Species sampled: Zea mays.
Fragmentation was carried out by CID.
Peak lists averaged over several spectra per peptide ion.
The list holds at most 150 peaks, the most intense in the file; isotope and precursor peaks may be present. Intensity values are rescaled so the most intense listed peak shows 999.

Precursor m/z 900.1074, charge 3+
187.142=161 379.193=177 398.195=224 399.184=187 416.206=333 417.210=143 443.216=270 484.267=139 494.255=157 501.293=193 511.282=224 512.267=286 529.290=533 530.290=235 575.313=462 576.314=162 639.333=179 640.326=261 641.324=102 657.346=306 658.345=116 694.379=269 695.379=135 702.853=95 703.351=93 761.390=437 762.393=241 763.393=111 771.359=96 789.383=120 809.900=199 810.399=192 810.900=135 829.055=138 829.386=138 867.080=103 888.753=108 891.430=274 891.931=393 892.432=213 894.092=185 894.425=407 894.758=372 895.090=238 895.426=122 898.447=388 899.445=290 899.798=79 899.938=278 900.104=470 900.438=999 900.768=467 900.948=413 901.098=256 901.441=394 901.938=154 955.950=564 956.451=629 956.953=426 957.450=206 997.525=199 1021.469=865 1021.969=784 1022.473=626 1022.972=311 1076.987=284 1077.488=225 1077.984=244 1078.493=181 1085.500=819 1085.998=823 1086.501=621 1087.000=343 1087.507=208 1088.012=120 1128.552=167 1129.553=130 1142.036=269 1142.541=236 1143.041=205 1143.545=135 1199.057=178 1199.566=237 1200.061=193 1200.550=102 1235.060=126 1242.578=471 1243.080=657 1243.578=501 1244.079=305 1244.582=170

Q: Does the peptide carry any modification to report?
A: No.

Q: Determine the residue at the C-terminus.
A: K = lysine.

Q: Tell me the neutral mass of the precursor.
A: 2697.300 Da, obtained as 3 × (m/z − 1.00728).

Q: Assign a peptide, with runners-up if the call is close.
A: TLSNLQMEYVDLYMVHWPVTMK
Confidence: 99%
Other contenders: none in contention

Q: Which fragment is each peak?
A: 379.19 [y3], 575.31 [y5], 761.39 [y6], 898.45 [y7], 1128.55 [y9], 702.85 [y11^2], 809.90 [y13^2], 891.43 [y14^2], 955.95 [y15^2], 1021.47 [y16^2], 1085.50 [y17^2], 1142.04 [y18^2], 1199.06 [y19^2], 1242.58 [y20^2], 416.21 [b4], 529.29 [b5], 657.35 [b6], 1076.99 [y17-NH3^2], 398.20 [b4-H2O], 399.18 [b4-NH3], 511.28 [b5-H2O], 512.27 [b5-NH3], 639.33 [b6-H2O], 640.33 [b6-NH3], 771.36 [b7-NH3], 187.14 [a2], 501.29 [a5], 894.09 [p-H2O^3], 894.43 [p-NH3^3], 900.10 [p^3], 443.22 [internal-SNLQ], 417.21 [b4 isotope], 530.29 [b5 isotope], 576.31 [y5 isotope], 641.32 [b6-NH3 isotope], 658.35 [b6 isotope], 703.35 [y11^2 isotope], 762.39 [y6 isotope], 763.39 [y6 2nd isotope], 810.40 [y13^2 isotope], 810.90 [y13^2 2nd isotope], 891.93 [y14^2 isotope], 892.43 [y14^2 2nd isotope], 894.76 [p-NH3^3 isotope], 895.09 [p-NH3^3 2nd isotope], 895.43 [p-NH3^3 3rd isotope], 899.45 [y7 isotope], 900.44 [p^3 isotope], 900.77 [p^3 2nd isotope], 901.10 [p^3 3rd isotope], 956.45 [y15^2 isotope], 956.95 [y15^2 2nd isotope], 957.45 [y15^2 3rd isotope], 1021.97 [y16^2 isotope], 1022.47 [y16^2 2nd isotope], 1022.97 [y16^2 3rd isotope], 1077.49 [y17-NH3^2 isotope], 1077.98 [y17-NH3^2 2nd isotope], 1078.49 [y17-NH3^2 3rd isotope], 1086.00 [y17^2 isotope], 1086.50 [y17^2 2nd isotope], 1087.00 [y17^2 3rd isotope], 1129.55 [y9 isotope], 1142.54 [y18^2 isotope], 1143.04 [y18^2 2nd isotope], 1143.55 [y18^2 3rd isotope], 1199.57 [y19^2 isotope], 1200.06 [y19^2 2nd isotope], 1200.55 [y19^2 3rd isotope], 1243.08 [y20^2 isotope], 1243.58 [y20^2 2nd isotope], 1244.08 [y20^2 3rd isotope]

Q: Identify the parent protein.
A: Deoxymugineic acid synthase 1 (DMAS1, B4F9A4), residues 97 to 118.

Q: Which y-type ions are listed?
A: y3, y5, y6, y7, y9, y11, y13, y14, y15, y16, y17, y18, y19 and y20.